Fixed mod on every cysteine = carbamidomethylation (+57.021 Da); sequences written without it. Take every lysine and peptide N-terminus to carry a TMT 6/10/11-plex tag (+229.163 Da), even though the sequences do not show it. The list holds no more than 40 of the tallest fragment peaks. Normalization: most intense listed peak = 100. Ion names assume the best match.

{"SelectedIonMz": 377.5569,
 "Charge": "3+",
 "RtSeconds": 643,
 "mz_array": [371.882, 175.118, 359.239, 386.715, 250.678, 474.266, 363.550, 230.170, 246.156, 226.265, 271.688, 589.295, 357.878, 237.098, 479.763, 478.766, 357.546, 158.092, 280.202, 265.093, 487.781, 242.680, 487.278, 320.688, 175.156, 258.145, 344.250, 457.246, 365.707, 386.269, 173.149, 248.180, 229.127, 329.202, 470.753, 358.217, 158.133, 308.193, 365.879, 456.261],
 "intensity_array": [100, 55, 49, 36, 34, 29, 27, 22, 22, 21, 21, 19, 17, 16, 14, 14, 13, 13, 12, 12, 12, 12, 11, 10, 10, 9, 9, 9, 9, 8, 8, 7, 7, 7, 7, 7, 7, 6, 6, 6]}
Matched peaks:
175.118: y1 +R
246.156: y2 +A
359.239: y3 +I
474.266: y4 +D
589.295: y5 +D
386.269: b1 +R
271.688: b2++ +R
329.202: b3++ +D
386.715: b4++ +D
158.092: y1-NH3
229.127: y2-NH3
456.261: y4-H2O
320.688: b3-NH3++
371.882: prec-NH3+++
230.170: cleaved tag
Suggested sequence: RRDDIAR (0.99)
Modified residues: only the fixed ones | Chemical formula: C43[13C]4H84N17[15N]O14 | Monoisotopic mass: 1129.6519 Da | Precursor error: -2.7 ppm | Intensity explained: 57% | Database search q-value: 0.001 | From protein: Nonsense-mediated mRNA decay factor SMG8 (SMG8, Q8ND04) | Location: 838-844 | Species: Homo sapiens

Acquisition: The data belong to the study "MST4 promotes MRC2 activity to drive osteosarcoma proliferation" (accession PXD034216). The sample under study is from Homo sapiens. The sample: strain: SaOS-2; material: osteosarcoma cells; tmt mix: MST4 overexpression and empty vector control, three replicates each. The proteins were cleaved with trypsin. The instrument was Orbitrap Fusion, and the fragmentation method was HCD.